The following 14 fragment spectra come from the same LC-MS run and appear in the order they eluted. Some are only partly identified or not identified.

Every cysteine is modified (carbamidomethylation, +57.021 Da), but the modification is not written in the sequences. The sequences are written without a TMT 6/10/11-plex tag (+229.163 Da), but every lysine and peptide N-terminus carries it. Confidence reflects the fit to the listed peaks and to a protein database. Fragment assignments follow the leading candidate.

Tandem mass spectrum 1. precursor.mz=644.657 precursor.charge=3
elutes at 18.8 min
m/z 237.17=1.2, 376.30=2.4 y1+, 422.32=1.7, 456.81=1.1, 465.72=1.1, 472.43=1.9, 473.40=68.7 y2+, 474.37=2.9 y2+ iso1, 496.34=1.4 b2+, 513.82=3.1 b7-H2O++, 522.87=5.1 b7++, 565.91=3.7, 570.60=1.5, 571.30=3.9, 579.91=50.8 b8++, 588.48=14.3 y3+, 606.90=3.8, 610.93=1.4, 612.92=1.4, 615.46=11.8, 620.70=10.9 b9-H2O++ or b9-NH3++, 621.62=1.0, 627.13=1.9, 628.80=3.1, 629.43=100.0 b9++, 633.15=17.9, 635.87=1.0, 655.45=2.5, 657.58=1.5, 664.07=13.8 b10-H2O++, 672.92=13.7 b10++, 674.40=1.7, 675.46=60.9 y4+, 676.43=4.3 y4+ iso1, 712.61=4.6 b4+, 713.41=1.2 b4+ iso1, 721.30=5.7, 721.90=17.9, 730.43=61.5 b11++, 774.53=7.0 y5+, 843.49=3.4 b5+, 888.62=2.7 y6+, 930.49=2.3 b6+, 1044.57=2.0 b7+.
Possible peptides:
1. EHSEMSNNVSDPK [0.99]
Mods: only the fixed ones
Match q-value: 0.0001
Protein match: DNA-binding protein SATB1 (SATB1, Q01826)
Taxon: Homo sapiens
Observed mass: 1930.949 Da

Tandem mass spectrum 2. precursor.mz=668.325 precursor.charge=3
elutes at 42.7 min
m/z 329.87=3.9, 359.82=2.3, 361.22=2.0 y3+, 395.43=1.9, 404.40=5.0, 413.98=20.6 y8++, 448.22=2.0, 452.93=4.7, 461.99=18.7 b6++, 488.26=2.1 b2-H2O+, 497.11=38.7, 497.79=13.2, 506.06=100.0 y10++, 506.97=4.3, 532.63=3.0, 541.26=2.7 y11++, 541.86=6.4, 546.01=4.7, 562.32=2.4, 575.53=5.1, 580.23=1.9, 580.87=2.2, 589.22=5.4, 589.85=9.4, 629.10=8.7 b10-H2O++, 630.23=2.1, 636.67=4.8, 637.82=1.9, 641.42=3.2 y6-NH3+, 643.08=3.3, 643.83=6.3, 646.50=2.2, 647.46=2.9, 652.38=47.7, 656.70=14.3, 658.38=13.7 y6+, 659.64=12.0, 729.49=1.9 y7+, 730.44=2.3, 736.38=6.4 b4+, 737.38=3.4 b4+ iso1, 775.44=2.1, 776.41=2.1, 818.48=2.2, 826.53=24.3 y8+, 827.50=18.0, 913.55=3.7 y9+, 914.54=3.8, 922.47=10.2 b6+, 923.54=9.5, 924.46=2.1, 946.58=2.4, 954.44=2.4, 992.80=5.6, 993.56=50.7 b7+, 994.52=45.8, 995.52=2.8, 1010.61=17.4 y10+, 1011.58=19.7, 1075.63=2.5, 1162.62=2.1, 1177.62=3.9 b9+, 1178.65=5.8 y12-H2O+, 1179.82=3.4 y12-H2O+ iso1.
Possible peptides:
1. M[+15.9949]ETEADAPSPAPSLGER [0.99]
Mods: oxidation on M1
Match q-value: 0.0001
Protein match: Chromodomain-helicase-DNA-binding protein 3 (CHD3, Q12873)
Taxon: Homo sapiens
Observed mass: 2001.953 Da

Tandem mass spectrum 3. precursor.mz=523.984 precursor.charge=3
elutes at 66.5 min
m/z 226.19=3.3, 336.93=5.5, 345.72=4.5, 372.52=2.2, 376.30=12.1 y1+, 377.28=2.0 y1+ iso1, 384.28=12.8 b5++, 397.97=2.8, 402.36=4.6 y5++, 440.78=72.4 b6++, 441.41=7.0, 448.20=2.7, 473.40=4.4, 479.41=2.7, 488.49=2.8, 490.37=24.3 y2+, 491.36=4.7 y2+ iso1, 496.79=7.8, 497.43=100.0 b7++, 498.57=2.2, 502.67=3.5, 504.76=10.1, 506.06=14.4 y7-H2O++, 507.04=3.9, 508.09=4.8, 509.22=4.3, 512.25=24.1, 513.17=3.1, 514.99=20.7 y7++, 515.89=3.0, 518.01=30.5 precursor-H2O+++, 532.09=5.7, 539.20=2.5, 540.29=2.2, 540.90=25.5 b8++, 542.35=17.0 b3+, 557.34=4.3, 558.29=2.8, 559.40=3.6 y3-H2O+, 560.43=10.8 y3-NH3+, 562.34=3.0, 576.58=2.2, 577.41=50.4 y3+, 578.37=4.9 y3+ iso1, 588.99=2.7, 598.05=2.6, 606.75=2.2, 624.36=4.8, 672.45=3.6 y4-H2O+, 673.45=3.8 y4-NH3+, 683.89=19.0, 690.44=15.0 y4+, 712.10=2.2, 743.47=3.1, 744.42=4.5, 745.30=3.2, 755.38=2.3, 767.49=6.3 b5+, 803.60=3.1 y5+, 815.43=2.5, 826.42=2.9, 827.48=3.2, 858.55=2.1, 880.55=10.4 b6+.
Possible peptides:
1. SPQPQLLSNK [0.99]
Mods: only the fixed ones
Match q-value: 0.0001
Protein match: Leucine--tRNA ligase, mitochondrial (LARS2, Q15031)
Taxon: Homo sapiens
Observed mass: 1568.930 Da

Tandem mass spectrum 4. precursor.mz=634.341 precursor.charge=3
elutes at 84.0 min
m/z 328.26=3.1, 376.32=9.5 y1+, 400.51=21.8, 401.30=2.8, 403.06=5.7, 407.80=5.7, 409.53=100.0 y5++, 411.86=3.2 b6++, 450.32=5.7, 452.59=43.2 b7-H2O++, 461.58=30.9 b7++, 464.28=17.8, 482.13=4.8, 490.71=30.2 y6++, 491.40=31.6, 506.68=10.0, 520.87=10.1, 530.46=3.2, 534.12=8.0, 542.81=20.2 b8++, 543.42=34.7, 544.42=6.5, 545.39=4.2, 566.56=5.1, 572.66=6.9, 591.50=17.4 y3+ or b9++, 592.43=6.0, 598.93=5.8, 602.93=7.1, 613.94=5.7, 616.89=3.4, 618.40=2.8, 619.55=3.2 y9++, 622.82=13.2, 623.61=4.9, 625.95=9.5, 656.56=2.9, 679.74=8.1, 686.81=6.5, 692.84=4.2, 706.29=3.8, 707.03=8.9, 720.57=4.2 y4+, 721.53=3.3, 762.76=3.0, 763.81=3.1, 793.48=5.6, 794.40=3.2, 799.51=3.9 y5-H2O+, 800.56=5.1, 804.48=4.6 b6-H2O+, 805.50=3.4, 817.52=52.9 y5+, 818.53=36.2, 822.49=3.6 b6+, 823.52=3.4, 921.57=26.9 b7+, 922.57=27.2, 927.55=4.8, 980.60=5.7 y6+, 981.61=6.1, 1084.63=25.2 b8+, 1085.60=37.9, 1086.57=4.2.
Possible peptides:
1. EFSAGTVYPETNK [0.99]
Mods: only the fixed ones
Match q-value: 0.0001
Protein match: NEDD4-binding protein 1 (N4BP1, O75113)
Taxon: Homo sapiens
Observed mass: 1900.001 Da

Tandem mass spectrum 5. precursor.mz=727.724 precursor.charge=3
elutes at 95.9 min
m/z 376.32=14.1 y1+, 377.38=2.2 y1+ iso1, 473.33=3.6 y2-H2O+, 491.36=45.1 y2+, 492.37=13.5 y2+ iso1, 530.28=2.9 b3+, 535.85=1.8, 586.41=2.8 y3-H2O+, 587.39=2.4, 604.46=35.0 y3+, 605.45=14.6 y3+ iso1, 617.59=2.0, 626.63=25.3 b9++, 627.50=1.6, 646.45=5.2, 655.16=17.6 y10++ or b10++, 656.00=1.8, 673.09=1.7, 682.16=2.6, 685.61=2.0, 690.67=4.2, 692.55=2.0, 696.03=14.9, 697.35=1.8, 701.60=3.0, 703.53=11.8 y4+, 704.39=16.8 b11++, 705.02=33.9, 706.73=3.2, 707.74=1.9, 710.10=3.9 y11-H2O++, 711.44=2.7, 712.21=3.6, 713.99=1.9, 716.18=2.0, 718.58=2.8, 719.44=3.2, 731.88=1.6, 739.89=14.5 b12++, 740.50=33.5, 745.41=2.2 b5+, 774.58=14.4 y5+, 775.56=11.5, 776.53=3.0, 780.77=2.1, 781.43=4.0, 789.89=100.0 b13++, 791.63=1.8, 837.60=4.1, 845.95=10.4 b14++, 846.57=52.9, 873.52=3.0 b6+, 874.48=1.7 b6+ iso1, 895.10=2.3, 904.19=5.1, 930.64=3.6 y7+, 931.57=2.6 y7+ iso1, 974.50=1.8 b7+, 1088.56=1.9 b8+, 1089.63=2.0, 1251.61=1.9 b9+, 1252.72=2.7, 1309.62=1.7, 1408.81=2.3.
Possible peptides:
1. NDASQQTNYGVAVLDK [0.99]
Mods: only the fixed ones
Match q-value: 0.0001
Protein match: TRAF3-interacting JNK-activating modulator (TRAF3IP3, Q9Y228)
Taxon: Homo sapiens
Observed mass: 2180.150 Da

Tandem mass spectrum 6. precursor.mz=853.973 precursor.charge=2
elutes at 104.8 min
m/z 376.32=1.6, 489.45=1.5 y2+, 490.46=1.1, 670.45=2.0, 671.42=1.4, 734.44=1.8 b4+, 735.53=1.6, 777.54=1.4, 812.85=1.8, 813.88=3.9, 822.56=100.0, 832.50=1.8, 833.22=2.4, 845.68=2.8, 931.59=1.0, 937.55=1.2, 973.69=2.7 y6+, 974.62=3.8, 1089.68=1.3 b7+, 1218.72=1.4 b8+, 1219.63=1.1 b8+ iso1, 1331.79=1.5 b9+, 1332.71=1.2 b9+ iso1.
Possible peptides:
1. M[+15.9949]IEDLQNELK [0.90]
Mods: oxidation on M1
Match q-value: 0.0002
Protein match: Structural maintenance of chromosomes protein 5 (SMC5, Q8IY18)
Taxon: Homo sapiens
Observed mass: 1705.931 Da

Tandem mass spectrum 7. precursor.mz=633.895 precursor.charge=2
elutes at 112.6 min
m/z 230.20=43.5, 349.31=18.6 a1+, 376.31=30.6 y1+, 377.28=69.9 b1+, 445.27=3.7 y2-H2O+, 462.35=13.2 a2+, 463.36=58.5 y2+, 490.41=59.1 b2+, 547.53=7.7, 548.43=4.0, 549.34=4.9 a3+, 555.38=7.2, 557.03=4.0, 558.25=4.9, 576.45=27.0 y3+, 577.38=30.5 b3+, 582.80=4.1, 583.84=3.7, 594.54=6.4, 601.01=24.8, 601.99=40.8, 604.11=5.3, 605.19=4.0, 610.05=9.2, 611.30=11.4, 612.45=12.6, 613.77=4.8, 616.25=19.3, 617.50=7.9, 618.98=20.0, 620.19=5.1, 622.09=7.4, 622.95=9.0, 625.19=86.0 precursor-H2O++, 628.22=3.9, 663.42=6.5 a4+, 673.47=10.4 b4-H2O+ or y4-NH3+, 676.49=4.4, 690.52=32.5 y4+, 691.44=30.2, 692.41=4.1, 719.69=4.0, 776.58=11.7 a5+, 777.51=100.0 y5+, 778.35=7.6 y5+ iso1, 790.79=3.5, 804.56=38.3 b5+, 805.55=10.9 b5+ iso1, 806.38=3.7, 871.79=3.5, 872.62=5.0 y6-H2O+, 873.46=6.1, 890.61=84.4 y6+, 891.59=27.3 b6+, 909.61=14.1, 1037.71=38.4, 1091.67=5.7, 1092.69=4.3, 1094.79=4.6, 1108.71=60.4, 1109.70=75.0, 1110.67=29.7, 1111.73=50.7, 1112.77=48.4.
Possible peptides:
1. FLSNLSK [0.99]
Mods: only the fixed ones
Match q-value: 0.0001
Protein match: Microcephalin (MCPH1, Q8NEM0)
Taxon: Homo sapiens
Observed mass: 1265.775 Da

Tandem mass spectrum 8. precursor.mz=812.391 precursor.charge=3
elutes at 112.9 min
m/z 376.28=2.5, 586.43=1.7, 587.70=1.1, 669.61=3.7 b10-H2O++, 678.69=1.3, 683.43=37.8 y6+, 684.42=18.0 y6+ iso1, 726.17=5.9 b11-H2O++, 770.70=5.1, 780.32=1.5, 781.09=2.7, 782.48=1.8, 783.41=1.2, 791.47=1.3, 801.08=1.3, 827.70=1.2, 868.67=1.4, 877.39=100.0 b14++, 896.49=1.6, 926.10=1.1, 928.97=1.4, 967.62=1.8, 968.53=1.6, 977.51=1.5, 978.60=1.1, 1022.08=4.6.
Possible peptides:
1. EM[+15.9949]SADVVCMSLANVPPGEQR [0.75]
2. EMSADVVCM[+15.9949]SLANVPPGEQR [0.15]
Positional isomers that this scan does not fully resolve.
Protein match: Splicing factor 3B subunit 3 (SF3B3, Q15393)
Taxon: Homo sapiens
Observed mass: 2434.151 Da

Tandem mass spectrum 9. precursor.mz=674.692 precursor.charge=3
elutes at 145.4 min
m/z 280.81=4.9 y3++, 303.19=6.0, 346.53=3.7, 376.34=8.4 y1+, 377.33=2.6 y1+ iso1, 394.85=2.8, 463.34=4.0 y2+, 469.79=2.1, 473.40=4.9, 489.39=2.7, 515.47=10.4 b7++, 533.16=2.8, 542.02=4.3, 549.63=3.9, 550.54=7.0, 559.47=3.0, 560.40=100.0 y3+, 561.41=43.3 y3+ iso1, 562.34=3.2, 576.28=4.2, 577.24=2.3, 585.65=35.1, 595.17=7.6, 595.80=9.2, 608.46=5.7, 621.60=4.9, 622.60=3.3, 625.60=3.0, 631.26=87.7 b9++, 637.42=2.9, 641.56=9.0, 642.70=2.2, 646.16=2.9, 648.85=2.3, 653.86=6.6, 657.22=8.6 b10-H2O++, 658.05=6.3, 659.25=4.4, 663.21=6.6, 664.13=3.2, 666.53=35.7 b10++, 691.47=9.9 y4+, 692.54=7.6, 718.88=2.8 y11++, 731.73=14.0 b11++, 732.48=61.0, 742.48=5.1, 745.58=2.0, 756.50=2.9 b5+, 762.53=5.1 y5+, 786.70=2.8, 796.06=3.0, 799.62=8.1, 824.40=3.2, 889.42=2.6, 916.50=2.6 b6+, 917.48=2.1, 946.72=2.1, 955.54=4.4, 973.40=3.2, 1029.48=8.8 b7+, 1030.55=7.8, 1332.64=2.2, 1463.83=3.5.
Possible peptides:
1. IENGLCICAAMPSK [0.99]
Mods: only the fixed ones
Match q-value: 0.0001
Protein match: Citron Rho-interacting kinase (CIT, O14578)
Taxon: Homo sapiens
Observed mass: 2021.054 Da

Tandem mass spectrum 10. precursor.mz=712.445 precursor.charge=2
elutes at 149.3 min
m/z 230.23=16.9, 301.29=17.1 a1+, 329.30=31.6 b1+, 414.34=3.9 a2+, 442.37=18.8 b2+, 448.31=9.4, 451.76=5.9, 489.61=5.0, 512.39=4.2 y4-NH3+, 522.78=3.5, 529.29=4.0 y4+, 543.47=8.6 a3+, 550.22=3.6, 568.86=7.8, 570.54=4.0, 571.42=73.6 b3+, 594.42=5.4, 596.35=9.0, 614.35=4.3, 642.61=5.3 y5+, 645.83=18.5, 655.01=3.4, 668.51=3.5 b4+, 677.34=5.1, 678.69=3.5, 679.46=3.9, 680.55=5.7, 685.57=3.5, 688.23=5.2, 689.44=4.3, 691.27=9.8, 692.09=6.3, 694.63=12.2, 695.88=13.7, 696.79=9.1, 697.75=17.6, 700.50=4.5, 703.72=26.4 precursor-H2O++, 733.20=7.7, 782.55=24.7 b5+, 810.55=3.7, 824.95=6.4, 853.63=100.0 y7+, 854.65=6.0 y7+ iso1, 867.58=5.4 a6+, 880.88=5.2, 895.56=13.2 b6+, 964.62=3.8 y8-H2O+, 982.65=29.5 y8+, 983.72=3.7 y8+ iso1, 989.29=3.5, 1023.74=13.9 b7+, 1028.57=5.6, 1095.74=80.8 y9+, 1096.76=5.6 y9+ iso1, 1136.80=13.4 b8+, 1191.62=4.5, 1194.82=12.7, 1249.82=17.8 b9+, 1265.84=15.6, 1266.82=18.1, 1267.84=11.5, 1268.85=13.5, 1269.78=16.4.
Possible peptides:
1. VLEPNIQLIR [0.99]
Mods: only the fixed ones
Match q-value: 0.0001
Protein match: Zinc finger and BTB domain-containing protein 39 (ZBTB39, O15060)
Taxon: Homo sapiens
Observed mass: 1422.875 Da

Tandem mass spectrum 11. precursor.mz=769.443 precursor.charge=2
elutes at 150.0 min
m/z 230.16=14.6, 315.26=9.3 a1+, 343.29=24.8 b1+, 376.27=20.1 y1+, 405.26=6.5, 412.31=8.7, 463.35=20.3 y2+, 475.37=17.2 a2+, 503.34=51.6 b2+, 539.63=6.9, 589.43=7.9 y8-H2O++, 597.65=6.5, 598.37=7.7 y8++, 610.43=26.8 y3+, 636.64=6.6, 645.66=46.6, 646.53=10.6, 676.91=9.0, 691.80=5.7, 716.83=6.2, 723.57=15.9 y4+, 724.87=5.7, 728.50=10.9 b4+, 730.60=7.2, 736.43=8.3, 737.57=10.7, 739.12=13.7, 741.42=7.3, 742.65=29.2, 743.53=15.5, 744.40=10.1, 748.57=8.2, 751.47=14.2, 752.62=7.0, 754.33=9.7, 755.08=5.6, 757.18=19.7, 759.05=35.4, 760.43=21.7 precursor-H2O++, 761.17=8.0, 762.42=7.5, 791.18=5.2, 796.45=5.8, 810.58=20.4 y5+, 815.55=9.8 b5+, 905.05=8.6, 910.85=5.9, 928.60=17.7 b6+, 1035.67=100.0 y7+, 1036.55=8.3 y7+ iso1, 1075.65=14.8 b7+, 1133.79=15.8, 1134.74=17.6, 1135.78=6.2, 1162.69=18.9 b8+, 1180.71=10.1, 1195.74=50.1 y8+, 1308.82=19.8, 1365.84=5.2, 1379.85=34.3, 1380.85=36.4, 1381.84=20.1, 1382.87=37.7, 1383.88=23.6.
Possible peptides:
1. LCPQSLFSK [0.99]
Mods: only the fixed ones
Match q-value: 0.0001
Protein match: Midasin (MDN1, Q9NU22)
Taxon: Homo sapiens
Observed mass: 1536.871 Da

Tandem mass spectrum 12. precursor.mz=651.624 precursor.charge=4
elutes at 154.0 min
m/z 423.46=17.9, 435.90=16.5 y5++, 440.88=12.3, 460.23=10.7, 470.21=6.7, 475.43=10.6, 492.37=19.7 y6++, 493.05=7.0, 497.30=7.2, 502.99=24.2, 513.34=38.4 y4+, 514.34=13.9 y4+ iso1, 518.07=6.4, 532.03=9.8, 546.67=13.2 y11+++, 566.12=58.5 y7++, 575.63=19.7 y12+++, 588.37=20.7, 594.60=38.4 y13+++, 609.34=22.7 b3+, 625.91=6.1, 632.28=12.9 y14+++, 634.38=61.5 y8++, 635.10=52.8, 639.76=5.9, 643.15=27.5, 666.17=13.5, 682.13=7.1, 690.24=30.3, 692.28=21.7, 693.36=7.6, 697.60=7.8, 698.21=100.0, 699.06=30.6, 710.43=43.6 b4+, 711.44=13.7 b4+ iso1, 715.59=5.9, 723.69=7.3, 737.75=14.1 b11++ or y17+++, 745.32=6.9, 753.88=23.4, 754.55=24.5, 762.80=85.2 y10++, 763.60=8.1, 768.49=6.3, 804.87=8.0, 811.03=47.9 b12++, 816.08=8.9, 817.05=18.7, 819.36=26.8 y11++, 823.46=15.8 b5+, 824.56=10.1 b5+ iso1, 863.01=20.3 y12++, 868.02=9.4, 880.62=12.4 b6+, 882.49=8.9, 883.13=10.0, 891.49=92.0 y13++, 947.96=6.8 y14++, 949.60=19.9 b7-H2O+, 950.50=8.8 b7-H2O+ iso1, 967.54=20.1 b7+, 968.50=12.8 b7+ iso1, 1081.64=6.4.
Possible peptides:
1. YTDTLGSIQQHFLKPLQR [0.99]
Mods: only the fixed ones
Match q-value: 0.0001
Protein match: Proto-oncogene vav (VAV1, P15498)
Taxon: Homo sapiens
Observed mass: 2602.467 Da

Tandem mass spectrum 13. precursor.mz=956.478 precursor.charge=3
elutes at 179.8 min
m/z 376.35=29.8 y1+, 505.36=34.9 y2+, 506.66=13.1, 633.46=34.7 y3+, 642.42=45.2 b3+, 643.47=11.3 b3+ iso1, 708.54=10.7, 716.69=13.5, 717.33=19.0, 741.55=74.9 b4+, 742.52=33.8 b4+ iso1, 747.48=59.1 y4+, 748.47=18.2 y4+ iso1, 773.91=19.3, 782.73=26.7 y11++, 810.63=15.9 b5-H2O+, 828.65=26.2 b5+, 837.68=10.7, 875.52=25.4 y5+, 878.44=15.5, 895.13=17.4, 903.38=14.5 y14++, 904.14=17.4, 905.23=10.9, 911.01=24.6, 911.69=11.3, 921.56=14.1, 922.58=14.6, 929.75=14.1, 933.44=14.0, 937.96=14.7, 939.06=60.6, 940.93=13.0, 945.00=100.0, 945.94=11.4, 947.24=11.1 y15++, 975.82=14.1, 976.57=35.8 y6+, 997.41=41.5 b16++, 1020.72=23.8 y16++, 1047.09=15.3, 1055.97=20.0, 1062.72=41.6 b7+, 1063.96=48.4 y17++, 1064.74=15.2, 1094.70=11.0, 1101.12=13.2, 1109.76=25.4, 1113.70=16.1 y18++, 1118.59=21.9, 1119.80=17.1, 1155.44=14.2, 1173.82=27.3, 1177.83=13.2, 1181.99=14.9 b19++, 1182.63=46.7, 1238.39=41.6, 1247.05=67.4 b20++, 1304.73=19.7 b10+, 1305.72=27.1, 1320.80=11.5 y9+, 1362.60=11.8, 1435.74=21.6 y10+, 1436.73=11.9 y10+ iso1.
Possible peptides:
1. WLIVSFSGGQQDDDNTQNQEK [0.99]
Mods: only the fixed ones
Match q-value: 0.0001
Protein match: Nucleolar pre-ribosomal-associated protein 1 (URB1, O60287)
Taxon: Homo sapiens
Observed mass: 2866.412 Da

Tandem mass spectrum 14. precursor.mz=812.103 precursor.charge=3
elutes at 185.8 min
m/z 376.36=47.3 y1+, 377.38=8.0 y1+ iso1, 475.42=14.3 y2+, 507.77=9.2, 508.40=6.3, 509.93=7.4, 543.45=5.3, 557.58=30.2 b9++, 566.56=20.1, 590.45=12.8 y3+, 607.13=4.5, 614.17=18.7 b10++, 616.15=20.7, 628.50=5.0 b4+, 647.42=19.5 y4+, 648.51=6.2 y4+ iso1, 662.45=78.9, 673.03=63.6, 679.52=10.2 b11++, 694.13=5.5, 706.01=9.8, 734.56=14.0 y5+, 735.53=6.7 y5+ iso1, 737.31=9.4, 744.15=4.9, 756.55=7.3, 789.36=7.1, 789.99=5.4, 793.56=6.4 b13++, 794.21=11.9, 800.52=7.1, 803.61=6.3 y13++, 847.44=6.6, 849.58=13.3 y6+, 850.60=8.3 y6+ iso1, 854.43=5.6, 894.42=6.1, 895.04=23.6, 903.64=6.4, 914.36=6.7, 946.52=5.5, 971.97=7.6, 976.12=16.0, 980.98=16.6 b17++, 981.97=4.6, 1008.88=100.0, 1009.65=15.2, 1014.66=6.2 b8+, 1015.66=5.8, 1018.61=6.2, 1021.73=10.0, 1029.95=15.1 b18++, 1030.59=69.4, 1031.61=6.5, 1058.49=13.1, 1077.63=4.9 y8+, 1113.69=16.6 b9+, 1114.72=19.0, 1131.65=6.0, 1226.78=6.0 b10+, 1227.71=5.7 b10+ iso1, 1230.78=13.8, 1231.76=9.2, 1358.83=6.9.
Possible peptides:
1. DVIANSNAVLMDLDSGDVK [0.99]
Mods: only the fixed ones
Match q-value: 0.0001
Protein match: Roquin-2 (RC3H2, Q9HBD1)
Taxon: Homo sapiens
Observed mass: 2433.287 Da

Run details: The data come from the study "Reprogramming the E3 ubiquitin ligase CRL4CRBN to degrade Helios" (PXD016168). The sample was sourced from Homo sapiens. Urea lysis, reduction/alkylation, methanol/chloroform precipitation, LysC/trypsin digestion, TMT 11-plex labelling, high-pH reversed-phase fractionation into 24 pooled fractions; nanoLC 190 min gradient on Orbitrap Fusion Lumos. Sample conditions: run type: fraction series; strain: Jurkat; material: cells; health: T-cell acute lymphoblastic leukemia cell line; time: 4 hours; tmt channels: vehicle (DMSO) x3, ALV1 1 µM, ALV2 1 µM; fraction: 14. The enzyme used for digestion was trypsin. MS instrument: Orbitrap Fusion Lumos | fragmentation: CID. MS2 resolution: low (0.5 m/z tolerance).